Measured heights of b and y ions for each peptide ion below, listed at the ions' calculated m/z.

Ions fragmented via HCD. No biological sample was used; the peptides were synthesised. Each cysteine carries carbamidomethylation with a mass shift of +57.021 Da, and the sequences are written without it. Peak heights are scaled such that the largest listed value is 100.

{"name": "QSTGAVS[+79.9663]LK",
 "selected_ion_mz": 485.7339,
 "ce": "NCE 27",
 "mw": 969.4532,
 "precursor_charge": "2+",
 "masses": [147.113, 216.098, 260.197, 327.665, 378.189, 427.195, 526.264, 597.301, 654.322, 755.370, 842.402],
 "heights": [68, 32, 29, 4, 32, 78, 43, 43, 100, 57, 20],
 "label": ["y1+", "b2+", "y2+", "y6++", "y7++", "y3+", "y4+", "y5+", "y6+", "y7+", "y8+"]}

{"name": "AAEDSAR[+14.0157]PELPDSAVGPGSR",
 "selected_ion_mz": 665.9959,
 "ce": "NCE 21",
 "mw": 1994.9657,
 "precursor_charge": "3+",
 "masses": [143.081, 272.124, 286.661, 358.172, 365.696, 387.151, 416.225, 471.220, 471.736, 473.247, 474.183, 527.762, 528.278, 545.220, 572.315, 576.288, 633.802, 641.325, 643.352, 677.318, 712.836, 715.337, 726.384, 730.384, 761.902, 762.370, 790.881, 805.418, 845.411, 862.932, 927.453, 941.432, 942.464, 1054.516, 1266.596, 1424.665],
 "heights": [13, 7, 5, 2, 1, 7, 22, 4, 100, 61, 3, 35, 18, 1, 37, 6, 8, 16, 10, 20, 49, 13, 7, 9, 14, 48, 24, 19, 7, 36, 43, 8, 33, 49, 2, 2],
 "label": ["b2+", "b3+", "y6++", "b7++", "y8++", "b4+", "y4+", "b9++", "y10++", "y5+", "b5+", "b10++", "y11++", "b6+", "y6+", "b11++", "b12++", "y13++", "y7+", "b13++", "b14++", "b7+", "y14++", "y8+", "y15++", "b15++", "b16++", "y16++", "y9+", "y17++", "y18++", "b9+", "y10+", "b10+", "b12+", "b14+"]}

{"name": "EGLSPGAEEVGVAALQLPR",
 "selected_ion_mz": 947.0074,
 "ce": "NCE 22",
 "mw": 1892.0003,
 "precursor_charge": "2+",
 "masses": [272.172, 385.256, 387.187, 513.314, 612.299, 626.398, 697.436, 741.341, 753.917, 768.473, 797.433, 867.541, 870.384, 882.486, 924.562, 969.452, 1023.631, 1125.542, 1152.674, 1196.579, 1267.616, 1281.716, 1380.701, 1409.775, 1506.828, 1508.759, 1621.843],
 "heights": [10, 7, 5, 5, 5, 4, 7, 3, 100, 15, 22, 3, 1, 1, 21, 10, 8, 6, 8, 3, 3, 10, 2, 1, 16, 4, 4],
 "label": ["y2+", "y3+", "b4+", "y4+", "b7+", "y5+", "y6+", "b8+", "y15++", "y7+", "y16++", "y8+", "b9+", "y18++", "y9+", "b10+", "y10+", "b12+", "y11+", "b13+", "b14+", "y12+", "b15+", "y14+", "y15+", "b16+", "b17+"]}

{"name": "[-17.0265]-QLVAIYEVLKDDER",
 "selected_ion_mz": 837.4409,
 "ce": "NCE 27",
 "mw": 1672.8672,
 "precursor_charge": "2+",
 "masses": [175.119, 225.123, 304.162, 324.192, 395.229, 419.188, 502.256, 508.313, 534.215, 583.788, 640.330, 662.310, 671.376, 675.849, 725.383, 775.394, 800.419, 874.463, 899.487, 1003.505, 1012.571, 1166.569, 1255.693, 1279.653, 1350.690, 1370.720, 1499.763],
 "heights": [9, 1, 90, 45, 100, 13, 3, 56, 19, 30, 23, 29, 19, 32, 11, 38, 16, 29, 12, 40, 1, 87, 5, 16, 9, 38, 3],
 "label": ["y1+", "b2+", "y2+", "b3+", "b4+", "y3+", "y8++", "b5+", "y4+", "y9++", "y10++", "y5+", "b6+", "y11++", "y12++", "y6+", "b7+", "y7+", "b8+", "y8+", "b9+", "y9+", "b11+", "y10+", "y11+", "b12+", "b13+"]}

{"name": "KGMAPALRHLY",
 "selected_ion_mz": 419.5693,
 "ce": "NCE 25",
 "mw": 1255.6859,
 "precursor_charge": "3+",
 "masses": [182.081, 243.131, 295.165, 351.208, 386.727, 388.201, 413.242, 432.224, 435.253, 470.772, 481.771, 536.292, 538.313, 556.291, 564.803, 588.325, 701.409, 772.446, 825.476, 869.499, 940.536],
 "heights": [39, 1, 21, 2, 1, 18, 8, 2, 59, 25, 99, 8, 48, 7, 100, 12, 13, 11, 4, 33, 7],
 "label": ["y1+", "b5++", "y2+", "y5++", "y6++", "b4+", "b8++", "y3+", "y7++", "y8++", "b9++", "y9++", "b10++", "b6+", "y10++", "y4+", "y5+", "y6+", "b8+", "y7+", "y8+"]}

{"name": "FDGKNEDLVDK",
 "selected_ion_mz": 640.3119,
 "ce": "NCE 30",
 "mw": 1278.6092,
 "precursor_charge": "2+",
 "masses": [147.113, 262.140, 263.103, 320.124, 361.208, 460.211, 474.292, 480.753, 509.264, 562.262, 566.778, 589.319, 691.305, 718.362, 806.332, 919.416, 960.500, 1017.521, 1018.484, 1132.548],
 "heights": [39, 100, 42, 8, 34, 2, 28, 35, 67, 14, 31, 32, 8, 85, 11, 14, 21, 64, 37, 35],
 "label": ["y1+", "y2+", "b2+", "b3+", "y3+", "b8++", "y4+", "y8++", "y9++", "b5+", "y10++", "y5+", "b6+", "y6+", "b7+", "b8+", "y8+", "y9+", "b9+", "y10+"]}

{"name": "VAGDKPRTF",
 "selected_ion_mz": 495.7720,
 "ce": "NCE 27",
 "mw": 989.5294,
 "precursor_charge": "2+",
 "masses": [171.113, 228.134, 324.695, 343.161, 362.709, 382.208, 410.719, 413.233, 446.238, 471.256, 520.288, 648.383, 763.410, 820.431, 891.468],
 "heights": [20, 3, 6, 11, 2, 2, 54, 3, 100, 3, 42, 20, 5, 49, 15],
 "label": ["b2+", "b3+", "y5++", "b4+", "b7++", "y6++", "y7++", "b8++", "y8++", "b5+", "y4+", "y5+", "y6+", "y7+", "y8+"]}

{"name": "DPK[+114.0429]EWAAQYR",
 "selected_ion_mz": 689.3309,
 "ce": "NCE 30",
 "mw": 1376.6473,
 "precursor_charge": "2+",
 "masses": [175.119, 213.087, 338.182, 455.225, 466.241, 537.278, 583.291, 584.267, 608.315, 631.817, 770.347, 794.394, 841.384, 912.421, 923.437, 1040.480, 1165.575, 1203.543],
 "heights": [7, 3, 9, 32, 9, 24, 14, 16, 38, 100, 5, 70, 4, 2, 68, 2, 12, 1],
 "label": ["y1+", "b2+", "y2+", "b3+", "y3+", "y4+", "y8++", "b4+", "y5+", "y9++", "b5+", "y6+", "b6+", "b7+", "y7+", "b8+", "y8+", "b9+"]}